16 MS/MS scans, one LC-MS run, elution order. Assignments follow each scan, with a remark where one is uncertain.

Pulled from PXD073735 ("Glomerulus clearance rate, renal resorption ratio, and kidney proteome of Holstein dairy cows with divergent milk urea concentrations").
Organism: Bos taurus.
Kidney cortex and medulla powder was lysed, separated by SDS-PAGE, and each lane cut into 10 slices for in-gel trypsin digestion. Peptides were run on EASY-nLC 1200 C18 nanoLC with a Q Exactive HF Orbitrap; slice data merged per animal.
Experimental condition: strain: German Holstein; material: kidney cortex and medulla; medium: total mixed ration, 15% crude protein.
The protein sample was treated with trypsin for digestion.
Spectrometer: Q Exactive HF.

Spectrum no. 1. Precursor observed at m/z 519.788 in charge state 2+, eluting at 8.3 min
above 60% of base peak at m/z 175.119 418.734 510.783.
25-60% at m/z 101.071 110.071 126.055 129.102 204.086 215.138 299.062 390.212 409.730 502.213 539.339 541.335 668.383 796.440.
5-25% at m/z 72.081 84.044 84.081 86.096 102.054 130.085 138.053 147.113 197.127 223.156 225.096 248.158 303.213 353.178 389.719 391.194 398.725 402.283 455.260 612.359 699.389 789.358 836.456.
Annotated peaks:
175.119: y1
303.213: y2
402.283: y3
539.339: y4
668.383: y5
796.440: y6
398.725: y6^2
389.719: y6-H2O^2
390.212: y6-NH3^2
353.178: b3-H2O
102.054: a1
215.138: a2
510.783: p-H2O^2
72.081: V immonium
84.044: E-H2O immonium
84.081: K-NH3 immonium
86.096: L/I immonium
101.071: Q immonium
110.071: H immonium
Putative peptide: EIQEHVKR
Match probability: 50%
Runners-up: ELQEHVKR 50%
I/L variants: identical fragment masses.
Observed mass: 1037.561 Da

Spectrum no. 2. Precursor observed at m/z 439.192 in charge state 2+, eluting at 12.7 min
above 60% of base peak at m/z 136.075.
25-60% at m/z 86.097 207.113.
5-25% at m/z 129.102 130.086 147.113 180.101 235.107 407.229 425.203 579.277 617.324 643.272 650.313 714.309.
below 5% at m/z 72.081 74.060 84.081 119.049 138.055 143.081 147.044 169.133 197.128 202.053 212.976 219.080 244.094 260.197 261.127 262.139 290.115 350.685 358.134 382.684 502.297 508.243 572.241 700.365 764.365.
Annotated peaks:
147.113: y1
262.139: y2
425.203: y3
572.241: y4
643.272: y5
714.309: y6
235.107: b2
129.102: y1-H2O
130.086: y1-NH3
508.243: y4-CH4SO
579.277: y5-CH4SO
650.313: y6-CH4SO
207.113: a2
143.081: int(AA)
219.080: int(AM[+15.9949])
290.115: int(AAM[+15.9949])
84.081: K-NH3 immonium
136.075: Y immonium
Putative peptide: YAAM[+15.9949]YDK
Match probability: 99%
Mods: oxidation on M4; Observed mass: 876.369 Da; Order not shown by the fragments: none

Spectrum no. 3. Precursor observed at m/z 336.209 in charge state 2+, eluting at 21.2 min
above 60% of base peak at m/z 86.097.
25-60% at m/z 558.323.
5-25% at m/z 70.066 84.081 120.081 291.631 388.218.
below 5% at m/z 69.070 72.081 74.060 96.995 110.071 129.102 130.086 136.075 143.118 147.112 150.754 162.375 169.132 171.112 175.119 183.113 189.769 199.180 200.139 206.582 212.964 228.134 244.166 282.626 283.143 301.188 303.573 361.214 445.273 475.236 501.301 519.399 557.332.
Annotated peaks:
147.112: y1
244.166: y2
301.188: y3
388.218: y4
501.301: y5
558.323: y6
171.112: b2
129.102: y1-H2O
130.086: y1-NH3
143.118: a2
70.066: P immonium
84.081: K-NH3 immonium
86.097: L/I immonium
Putative peptide: IGISGPK
Match probability: 99%
Mods: none; Observed mass: 670.403 Da; Order not shown by the fragments: none

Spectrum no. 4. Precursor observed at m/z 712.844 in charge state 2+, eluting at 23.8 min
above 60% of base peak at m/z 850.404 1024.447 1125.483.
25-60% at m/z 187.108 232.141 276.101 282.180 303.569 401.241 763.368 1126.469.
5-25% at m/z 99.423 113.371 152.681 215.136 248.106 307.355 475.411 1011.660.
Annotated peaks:
232.141: y2
763.368: y8
850.404: y9
1024.447: y10
1125.483: y11
187.108: b2
401.241: b4
282.180: b3-H2O
248.106: int(TC[+71.0371]-CO)
276.101: int(TC[+71.0371])
Putative peptide: VSITC[+71.0371]SGSSSNVGR
Match probability: 90%
Mods: propionamide on C5; Observed mass: 1423.673 Da; Order not shown by the fragments: V1-S2, G7-V12, G13-R14

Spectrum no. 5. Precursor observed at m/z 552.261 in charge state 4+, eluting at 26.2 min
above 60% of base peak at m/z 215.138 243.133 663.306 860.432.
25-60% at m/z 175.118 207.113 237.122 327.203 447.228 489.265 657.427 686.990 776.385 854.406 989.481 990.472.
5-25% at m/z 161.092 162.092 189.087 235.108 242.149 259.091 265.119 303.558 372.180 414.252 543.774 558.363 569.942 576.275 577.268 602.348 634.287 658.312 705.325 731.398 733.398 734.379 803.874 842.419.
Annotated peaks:
175.118: y1
447.228: y5
576.275: y6
663.306: y7
776.385: y8
803.874: y15^2
854.406: y16^2
569.942: y16^3
686.990: y19^3
235.108: b2
207.113: a2
Putative peptide: FSTYTSEKDENKLSEASGGR
Match probability: 90%
Mods: none; Observed mass: 2205.015 Da; Order not shown by the fragments: T3-Y4, S6-K12, A16-G19

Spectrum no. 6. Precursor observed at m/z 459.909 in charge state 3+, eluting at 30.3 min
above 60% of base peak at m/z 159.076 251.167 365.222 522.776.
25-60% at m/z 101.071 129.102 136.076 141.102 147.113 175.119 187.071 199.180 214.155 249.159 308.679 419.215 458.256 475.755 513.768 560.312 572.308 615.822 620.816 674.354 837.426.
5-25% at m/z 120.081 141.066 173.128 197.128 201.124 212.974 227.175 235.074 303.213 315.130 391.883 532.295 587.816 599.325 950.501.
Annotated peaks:
175.119: y1
303.213: y2
560.312: y5
674.354: y6
837.426: y7
419.215: y7^2
950.501: y8
475.755: y8^2
532.295: y9^2
187.071: b2
315.130: b3
587.816: y10-NH3^2
159.076: a2
101.071: Q immonium
136.076: Y immonium
Putative peptide: DAQILYNAGEKR
Match probability: 99%
Mods: none; Observed mass: 1376.705 Da; Order not shown by the fragments: D1-A2, A8-E10

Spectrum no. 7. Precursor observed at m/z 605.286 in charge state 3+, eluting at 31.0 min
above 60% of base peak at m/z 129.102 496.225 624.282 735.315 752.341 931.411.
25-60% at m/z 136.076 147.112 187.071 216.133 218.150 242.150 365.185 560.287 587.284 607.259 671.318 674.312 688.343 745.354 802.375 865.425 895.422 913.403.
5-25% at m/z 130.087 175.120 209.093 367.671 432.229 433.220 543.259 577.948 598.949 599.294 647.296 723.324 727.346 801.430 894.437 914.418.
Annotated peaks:
147.112: y1
218.150: y2
365.185: y3
496.225: y4
624.282: y5
752.341: y6
865.425: y7
433.220: y7^2
129.102: y1-H2O
130.087: y1-NH3
432.229: y4-CH4SO
560.287: y5-CH4SO
607.259: y5-NH3
688.343: y6-CH4SO
735.315: y6-NH3
801.430: y7-CH4SO
209.093: b2-H2O
587.284: b5-H2O
674.312: b6-H2O
745.354: b7-H2O
802.375: b8-H2O
931.411: b9-H2O
187.071: int(GE)
216.133: int(SK)
242.150: int(LQ)
136.076: Y immonium
Putative peptide: EPSKYSAGELQQMM[+15.9949]AK
Match probability: 85%
Runners-up: EPSKYSAGELQQM[+15.9949]MAK 5%
Positional isomers that this scan does not fully resolve.
Mods: oxidation on M14; Observed mass: 1812.836 Da; Order not shown by the fragments: E1-E9

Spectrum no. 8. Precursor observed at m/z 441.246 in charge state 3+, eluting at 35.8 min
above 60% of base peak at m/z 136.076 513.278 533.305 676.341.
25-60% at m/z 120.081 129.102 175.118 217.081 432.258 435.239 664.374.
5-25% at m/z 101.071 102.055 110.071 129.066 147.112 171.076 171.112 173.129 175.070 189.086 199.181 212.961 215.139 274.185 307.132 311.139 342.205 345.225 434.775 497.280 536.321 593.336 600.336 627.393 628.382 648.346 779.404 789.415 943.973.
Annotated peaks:
175.118: y1
274.185: y2
345.225: y3
432.258: y4
533.305: y5
513.278: b4
676.341: b5
789.415: b6
628.382: y6-H2O
648.346: a5
435.239: p-H2O^3
171.076: int(TS-H2O)
171.112: int(AV)
189.086: int(TS)
215.139: int(LT)
102.055: E immonium
136.076: Y immonium
Putative peptide: NRIEYLTSAVR
Match probability: 99%
Mods: none; Observed mass: 1320.716 Da; Order not shown by the fragments: N1-E4
Likely also present: TDAGFTLR, 2+, precursor 440.73. Ions: b2 217.081, y4 536.321, y5 593.336, y6 664.374, y7 779.404

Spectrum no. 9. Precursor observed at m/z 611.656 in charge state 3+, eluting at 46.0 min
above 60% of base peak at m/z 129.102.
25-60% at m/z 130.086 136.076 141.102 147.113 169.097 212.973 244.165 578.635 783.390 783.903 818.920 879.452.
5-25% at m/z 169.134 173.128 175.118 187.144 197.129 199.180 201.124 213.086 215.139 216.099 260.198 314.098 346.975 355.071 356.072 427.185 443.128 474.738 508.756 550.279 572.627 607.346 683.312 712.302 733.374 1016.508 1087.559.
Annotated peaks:
147.113: y1
260.198: y2
879.452: y7
1016.508: y8
508.756: y8^2
1087.559: y9
783.390: y13^2
818.920: y14^2
578.635: y15^3
197.129: b2
129.102: y1-H2O
130.086: y1-NH3
169.134: a2
136.076: Y immonium
Putative peptide: VPATTLYAHFEQTNIK
Match probability: 90%
Mods: none; Observed mass: 1831.946 Da; Order not shown by the fragments: T4-Y7, F10-N14

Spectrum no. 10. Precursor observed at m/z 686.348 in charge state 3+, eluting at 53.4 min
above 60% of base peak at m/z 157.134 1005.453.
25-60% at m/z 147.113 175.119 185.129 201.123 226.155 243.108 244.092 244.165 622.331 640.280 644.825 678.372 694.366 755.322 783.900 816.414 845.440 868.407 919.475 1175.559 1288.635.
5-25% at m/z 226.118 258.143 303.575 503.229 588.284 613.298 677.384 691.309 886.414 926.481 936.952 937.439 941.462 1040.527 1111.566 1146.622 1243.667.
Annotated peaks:
175.119: y1
640.280: y5
755.322: y6
868.407: y7
1005.453: y8
503.229: y8^2
1175.559: y10
588.284: y10^2
1288.635: y11
644.825: y11^2
694.366: y12^2
936.952: y16^2
185.129: b2
691.309: y6-CH4SO
941.462: y8-CH4SO
1040.527: y9-CH4SO
1111.566: y10-CH4SO
157.134: a2
243.108: int(NQ)
244.092: int(QD)
Putative peptide: ALNQDQVIAVHIDNGFM[+15.9949]R
Match probability: 99%
Mods: oxidation on M17; Observed mass: 2056.022 Da; Order not shown by the fragments: A1-L2, N3-Q6, A9-V10, N14-M17

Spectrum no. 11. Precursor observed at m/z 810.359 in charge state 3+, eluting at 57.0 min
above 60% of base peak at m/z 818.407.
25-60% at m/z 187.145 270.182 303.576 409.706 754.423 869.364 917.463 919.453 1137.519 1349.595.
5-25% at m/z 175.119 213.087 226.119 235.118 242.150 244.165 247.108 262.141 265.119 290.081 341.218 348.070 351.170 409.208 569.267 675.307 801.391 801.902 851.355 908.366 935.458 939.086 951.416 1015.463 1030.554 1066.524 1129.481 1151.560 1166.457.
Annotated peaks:
351.170: y3
818.407: y7
409.706: y7^2
919.453: y8
1066.524: y9
869.364: b7
1129.481: b9
851.355: b7-H2O
Putative peptide: KYEEGFDPYSM[+15.9949]FTPEQIM[+15.9949]GK
Match probability: 90%
Mods: oxidation on M11 and oxidation on M18; Observed mass: 2428.055 Da; Order not shown by the fragments: K1-D7, P8-Y9, S10-M11, P14-I17, M18-K20

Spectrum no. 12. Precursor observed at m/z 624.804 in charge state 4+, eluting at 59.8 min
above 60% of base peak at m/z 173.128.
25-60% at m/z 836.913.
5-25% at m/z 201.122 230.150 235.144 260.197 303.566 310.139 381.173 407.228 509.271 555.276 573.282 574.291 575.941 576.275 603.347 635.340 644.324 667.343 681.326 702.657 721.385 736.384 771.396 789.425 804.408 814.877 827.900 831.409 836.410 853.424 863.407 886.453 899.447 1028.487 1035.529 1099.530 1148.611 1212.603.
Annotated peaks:
260.197: y2
667.343: y5
853.424: y6
814.877: y13^2
863.407: y14^2
575.941: y14^3
702.657: y18^3
771.396: b7
603.347: y5-CH4SO
789.425: y6-CH4SO
836.410: y6-NH3
831.409: y14-CH4SO^2
1028.487: b18-H2O^2
235.144: a2
310.139: int(PPD)
381.173: int(PPDA)
576.275: y14^3+i
Putative peptide: VYKPPDAPGYFDGHVWPM[+15.9949]YLK
Match probability: 90%
Mods: oxidation on M18; Observed mass: 2495.187 Da; Order not shown by the fragments: V1-K3, P4-A7, G9-V15, P17-Y19, L20-K21
Likely also present: TVDDTKLAEYTDLM[+15.9949]LK, 3+, precursor 624.65. Ions: b2 201.122, y3 407.228, y5 635.340, y6 736.384, y7 899.447, y9 1099.530

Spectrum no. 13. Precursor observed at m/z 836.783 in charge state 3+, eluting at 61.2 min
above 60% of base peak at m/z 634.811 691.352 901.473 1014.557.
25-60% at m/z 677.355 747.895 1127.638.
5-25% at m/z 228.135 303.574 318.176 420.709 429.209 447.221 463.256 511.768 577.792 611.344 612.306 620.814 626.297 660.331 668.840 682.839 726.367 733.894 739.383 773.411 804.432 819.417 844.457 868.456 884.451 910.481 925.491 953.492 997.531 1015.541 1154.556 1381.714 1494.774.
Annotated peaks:
318.176: y3
447.221: y4
660.331: y6
773.411: y7
844.457: y8
901.473: y9
1014.557: y10
1127.638: y11
611.344: b5
726.367: b6
420.709: b7^2
953.492: b8
1154.556: b10
577.792: b10^2
634.811: b11^2
1381.714: b12
691.352: b12^2
1494.774: b13
747.895: b13^2
804.432: b14^2
868.456: b16^2
429.209: y4-H2O
884.451: y9-NH3
997.531: y10-NH3
511.768: b9-H2O^2
626.297: b11-NH3^2
682.839: b12-NH3^2
739.383: b13-NH3^2
228.135: int(NI)
Putative peptide: FRGHLDNISNNLLIGAINVENGK
Match probability: 99%
Mods: none; Observed mass: 2507.327 Da; Order not shown by the fragments: F1-L5, S9-N10, N18-V19, N21-K23

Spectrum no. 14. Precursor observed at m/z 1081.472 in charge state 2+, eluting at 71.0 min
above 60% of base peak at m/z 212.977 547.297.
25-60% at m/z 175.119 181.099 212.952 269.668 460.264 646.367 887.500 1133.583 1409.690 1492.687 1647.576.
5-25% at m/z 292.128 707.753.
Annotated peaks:
175.119: y1
460.264: y3
547.297: y4
646.367: y5
887.500: y7
1133.583: y9
292.128: b2
1492.687: y12-CH4SO
Putative peptide: YQNEAM[+15.9949]EM[+15.9949]MDQIVSWVR
Match probability: 80%
Observed mass: 2160.929 Da

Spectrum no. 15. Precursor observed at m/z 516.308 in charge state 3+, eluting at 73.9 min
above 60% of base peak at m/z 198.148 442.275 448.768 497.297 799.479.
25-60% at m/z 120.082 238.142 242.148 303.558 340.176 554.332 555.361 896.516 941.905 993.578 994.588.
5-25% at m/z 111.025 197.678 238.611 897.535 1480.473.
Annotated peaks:
442.275: y4
555.361: y5
799.479: y7
896.516: y8
448.768: y8^2
993.578: y9
497.297: y9^2
242.148: b3
554.332: b6
120.082: F immonium
994.588: y9+i
Putative peptide: GALVNVPPPFLGLPR
Match probability: 90%
Mods: none; Observed mass: 1545.902 Da; Order not shown by the fragments: G1-L3, V4-V6, P9-F10, G12-R15

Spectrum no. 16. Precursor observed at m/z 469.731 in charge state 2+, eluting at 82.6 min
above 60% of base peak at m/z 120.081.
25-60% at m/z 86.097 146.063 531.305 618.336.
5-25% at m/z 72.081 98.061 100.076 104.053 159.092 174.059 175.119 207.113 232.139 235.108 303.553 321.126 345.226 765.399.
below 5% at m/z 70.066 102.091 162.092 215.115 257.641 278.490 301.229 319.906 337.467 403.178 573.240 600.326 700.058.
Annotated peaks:
175.119: y1
232.139: y2
345.226: y3
531.305: y4
618.336: y5
765.399: y6
174.059: b1
321.126: b2
215.115: y2-NH3
257.641: y4-NH3^2
600.326: y5-H2O
146.063: a1
207.113: int(FS-CO)
235.108: int(FS)
86.097: L/I immonium
104.053: M immonium
120.081: F immonium
159.092: W immonium
Putative peptide: [+42.0106]-MFSWLGR
Match probability: 99%
Mods: acetylation on the N-terminus; Observed mass: 937.447 Da; Order not shown by the fragments: none